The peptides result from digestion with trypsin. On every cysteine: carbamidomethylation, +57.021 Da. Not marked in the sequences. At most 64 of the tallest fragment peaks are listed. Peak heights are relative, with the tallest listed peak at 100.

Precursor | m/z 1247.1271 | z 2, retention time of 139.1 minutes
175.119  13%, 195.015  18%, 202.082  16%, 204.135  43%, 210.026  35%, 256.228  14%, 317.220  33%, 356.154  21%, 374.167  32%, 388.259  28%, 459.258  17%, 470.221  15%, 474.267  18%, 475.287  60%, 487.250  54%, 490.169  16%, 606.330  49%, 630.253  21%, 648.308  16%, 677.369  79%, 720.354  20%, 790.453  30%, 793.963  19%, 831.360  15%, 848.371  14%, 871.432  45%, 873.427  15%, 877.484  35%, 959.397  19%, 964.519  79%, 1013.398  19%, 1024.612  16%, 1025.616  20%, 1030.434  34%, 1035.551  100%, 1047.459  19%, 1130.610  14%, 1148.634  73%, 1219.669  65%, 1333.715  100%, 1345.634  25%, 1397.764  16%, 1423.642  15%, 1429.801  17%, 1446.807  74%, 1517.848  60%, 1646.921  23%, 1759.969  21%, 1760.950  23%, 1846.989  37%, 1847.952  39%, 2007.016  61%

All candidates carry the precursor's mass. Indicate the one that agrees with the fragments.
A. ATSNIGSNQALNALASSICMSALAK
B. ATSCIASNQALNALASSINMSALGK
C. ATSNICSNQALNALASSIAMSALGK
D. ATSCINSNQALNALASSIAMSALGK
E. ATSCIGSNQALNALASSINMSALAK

Pick C, ATSNICSNQALNALASSIAMSALGK. Matched b and y ions: 3 for A, 5 for B, 23 for C, 20 for D and 0 for E.

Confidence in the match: 0.99
Interpreted peaks: {"int SN": 202.08, "y2": 204.14, "y3": 317.22, "b4-H2O": 356.15, "b4": 374.17, "y4": 388.26, "a5": 459.26, "b5-NH3": 470.22, "y5": 475.29, "b5": 487.25, "y6": 606.33, "b6-NH3": 630.25, "y7": 677.37, "y8": 790.45, "b8": 848.37, "y9": 877.48, "b9-NH3": 959.40, "y10": 964.52, "b10-NH3": 1030.43, "y11": 1035.55, "b10": 1047.46, "y12-H2O": 1130.61, "y12": 1148.63, "y13": 1219.67, "y14": 1333.72, "b13": 1345.63, "y15-NH3": 1429.80, "y15": 1446.81, "y16": 1517.85, "y18": 1759.97, "y19": 1846.99, "y20": 2007.02}